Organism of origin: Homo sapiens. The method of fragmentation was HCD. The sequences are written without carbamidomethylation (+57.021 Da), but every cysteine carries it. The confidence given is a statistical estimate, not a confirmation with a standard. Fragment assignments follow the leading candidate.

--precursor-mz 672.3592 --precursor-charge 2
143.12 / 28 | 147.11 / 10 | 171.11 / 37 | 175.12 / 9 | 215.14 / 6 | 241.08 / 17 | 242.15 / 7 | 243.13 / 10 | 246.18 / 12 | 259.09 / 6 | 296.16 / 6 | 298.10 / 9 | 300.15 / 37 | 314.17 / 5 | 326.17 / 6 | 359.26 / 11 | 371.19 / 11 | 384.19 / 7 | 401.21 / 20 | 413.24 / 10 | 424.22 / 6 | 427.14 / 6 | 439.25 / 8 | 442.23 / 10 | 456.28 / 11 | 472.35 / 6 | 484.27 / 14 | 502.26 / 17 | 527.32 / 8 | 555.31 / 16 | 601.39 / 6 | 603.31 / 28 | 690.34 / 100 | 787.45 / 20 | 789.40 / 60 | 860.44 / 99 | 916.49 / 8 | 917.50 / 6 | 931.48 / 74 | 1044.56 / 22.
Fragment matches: {"175.12": "y1", "401.21": "y3", "502.26": "y4", "603.31": "y5", "690.34": "y6", "789.40": "y7", "860.44": "y8", "931.48": "y9", "1044.56": "y10", "171.11": "b2", "300.15": "b3", "413.24": "b4", "484.27": "b5", "555.31": "b6", "384.19": "y3-NH3", "143.12": "a2", "456.28": "a5", "527.32": "a6", "215.14": "internal LE-CO", "242.15": "internal AAV", "243.13": "internal LE", "296.16": "internal ELA-H2O", "314.17": "internal ELA"}
Top hit: GLELAAVSTTPER, 99%
Elemental formula: C57H98N16O21; Calculated monoisotopic mass: 1342.7092 Da; Taxon: Homo sapiens; Measured neutral mass: 1342.704 Da; Order taken from the database: G1-L2, P11-E12